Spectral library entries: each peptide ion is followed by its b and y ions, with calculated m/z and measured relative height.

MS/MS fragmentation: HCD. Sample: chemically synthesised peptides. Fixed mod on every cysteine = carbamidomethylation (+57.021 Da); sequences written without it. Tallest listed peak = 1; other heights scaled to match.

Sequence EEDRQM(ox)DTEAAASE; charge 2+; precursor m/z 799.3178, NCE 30
```text
[148.060,0.360] [y1+]
[235.092,1.000] [y2+]
[306.130,0.220] [y3+]
[448.204,0.060] [y5+]
[511.198,0.060] [b8++]
[530.221,0.070] [b4+]
[575.719,0.430] [b9++]
[611.238,0.710] [b10++]
[646.757,0.360] [b11++]
[805.315,0.060] [b6+]
[920.341,0.110] [b7+]
[1021.389,0.130] [b8+]
[1150.432,0.230] [b9+]
[1221.469,0.260] [b10+]
[1292.506,0.360] [b11+]
[1363.543,0.330] [b12+]
```

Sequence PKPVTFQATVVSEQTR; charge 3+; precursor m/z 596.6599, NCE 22
```text
[226.155,0.182] [b2+]
[360.188,0.136] [y6++]
[399.729,0.136] [b7++]
[409.722,0.136] [y7++]
[435.248,0.045] [b8++]
[485.771,0.227] [b9++]
[533.268,0.182] [y4+]
[535.306,0.500] [b10++]
[584.840,0.318] [b11++]
[620.300,0.773] [y5+]
[719.368,1.000] [y6+]
[781.912,0.318] [y14++]
[818.437,0.227] [y7+]
[869.488,0.091] [b8+]
[919.484,0.182] [y8+]
[970.536,0.136] [b9+]
[990.521,0.182] [y9+]
[1069.604,0.136] [b10+]
```

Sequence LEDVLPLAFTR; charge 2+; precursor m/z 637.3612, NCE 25
```text
[243.134,0.190] [b2+]
[276.167,0.010] [y2+]
[352.708,0.030] [y6++]
[358.161,0.210] [b3+]
[409.250,0.010] [y7++]
[423.235,0.030] [y3+]
[457.229,0.270] [b4+]
[494.272,0.030] [y4+]
[570.313,0.140] [b5+]
[607.356,0.020] [y5+]
[704.409,1.000] [y6+]
[817.493,0.270] [y7+]
[916.561,0.060] [y8+]
[1031.588,0.250] [y9+]
[1160.631,0.020] [y10+]
```

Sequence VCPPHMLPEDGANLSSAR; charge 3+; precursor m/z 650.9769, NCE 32
```text
[175.119,0.100] [y1+]
[246.156,0.020] [y2+]
[260.106,0.370] [b2+]
[296.139,0.040] [b5++]
[333.188,0.080] [y3+]
[361.659,0.040] [b6++]
[420.220,0.370] [y4+]
[533.304,0.170] [y5+]
[558.768,0.140] [y11++]
[591.271,0.040] [b5+]
[617.273,0.020] [b11++]
[647.347,0.370] [y6+]
[718.384,0.060] [y7+]
[722.311,0.050] [b6+]
[749.359,0.210] [y14++]
[775.406,0.310] [y8+]
[797.886,0.100] [y15++]
[835.395,0.100] [b7+]
[846.412,1.000] [y16++]
[890.433,0.200] [y9+]
[926.427,0.030] [y17++]
[1019.475,0.090] [y10+]
[1116.528,0.560] [y11+]
[1229.612,0.160] [y12+]
[1304.576,0.040] [b12+]
[1360.653,0.110] [y13+]
[1497.711,0.040] [y14+]
```